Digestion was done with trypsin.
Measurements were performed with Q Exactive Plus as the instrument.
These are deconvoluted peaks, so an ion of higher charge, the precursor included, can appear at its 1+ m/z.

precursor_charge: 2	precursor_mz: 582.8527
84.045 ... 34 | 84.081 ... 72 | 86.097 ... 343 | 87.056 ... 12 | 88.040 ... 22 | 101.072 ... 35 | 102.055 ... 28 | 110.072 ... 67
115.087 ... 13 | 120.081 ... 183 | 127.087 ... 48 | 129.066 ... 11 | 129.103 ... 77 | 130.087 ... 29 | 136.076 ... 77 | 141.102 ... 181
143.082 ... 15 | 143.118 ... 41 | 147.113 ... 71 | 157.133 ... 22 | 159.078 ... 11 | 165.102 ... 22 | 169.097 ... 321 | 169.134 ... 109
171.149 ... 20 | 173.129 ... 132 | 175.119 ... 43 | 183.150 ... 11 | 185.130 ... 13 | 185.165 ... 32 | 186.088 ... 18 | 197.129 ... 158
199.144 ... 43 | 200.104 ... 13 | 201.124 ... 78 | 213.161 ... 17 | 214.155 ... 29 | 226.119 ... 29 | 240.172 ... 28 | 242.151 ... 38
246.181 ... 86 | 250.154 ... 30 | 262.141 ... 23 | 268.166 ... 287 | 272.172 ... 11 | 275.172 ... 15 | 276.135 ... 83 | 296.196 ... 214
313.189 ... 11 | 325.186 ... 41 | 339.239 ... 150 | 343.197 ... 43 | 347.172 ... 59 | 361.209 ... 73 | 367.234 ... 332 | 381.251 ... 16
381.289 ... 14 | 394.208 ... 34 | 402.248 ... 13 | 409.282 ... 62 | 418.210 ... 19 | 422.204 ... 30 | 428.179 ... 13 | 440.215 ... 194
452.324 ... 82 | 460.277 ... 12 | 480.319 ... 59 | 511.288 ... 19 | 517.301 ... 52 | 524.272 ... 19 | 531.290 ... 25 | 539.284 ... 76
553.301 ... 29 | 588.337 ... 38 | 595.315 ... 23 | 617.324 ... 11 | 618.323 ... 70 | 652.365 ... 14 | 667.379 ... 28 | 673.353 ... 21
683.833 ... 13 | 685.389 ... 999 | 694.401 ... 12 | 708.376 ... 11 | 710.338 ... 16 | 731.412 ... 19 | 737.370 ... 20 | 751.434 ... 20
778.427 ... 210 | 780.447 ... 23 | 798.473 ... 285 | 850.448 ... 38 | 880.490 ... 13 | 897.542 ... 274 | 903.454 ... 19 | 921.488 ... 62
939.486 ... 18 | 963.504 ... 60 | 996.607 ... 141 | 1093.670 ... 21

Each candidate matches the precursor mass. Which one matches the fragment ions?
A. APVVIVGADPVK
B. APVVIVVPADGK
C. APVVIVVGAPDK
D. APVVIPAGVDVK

D (APVVIPAGVDVK). Totals of matched b and y ions: 12 for A, 11 for B, 12 for C and 16 for D.

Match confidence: 99%
Fragment ions: 84.081: imm(K-NH3), 86.097: imm(L/I), 88.040: imm(D), 101.072: AG-CO internal, 129.066: AG internal, 129.103: y1-H2O, 130.087: y1-NH3, 141.102: a2, 147.113: y1, 169.097: b2, 169.134: PV-CO internal, 171.149: VV-CO internal, 185.165: VI-CO internal, 197.129: PV internal, 199.144: VV internal, 213.161: VI internal, 226.119: PAG internal, 240.172: a3, 246.181: y2, 250.154: b3-H2O, 268.166: b3, 296.196: PVV internal, 325.186: PAGV internal, 339.239: a4, 343.197: y7++, 361.209: y3, 367.234: b4, 381.251: VIPA internal, 409.282: PVVI internal, 440.215: PAGVD internal, 452.324: a5, 460.277: y4, 480.319: b5, 517.301: y5, 539.284: PAGVDV internal, 588.337: y6, 667.379: y7-H2O, 685.389: y7, 798.473: y8, 897.542: y9, 996.607: y10, 1093.670: y11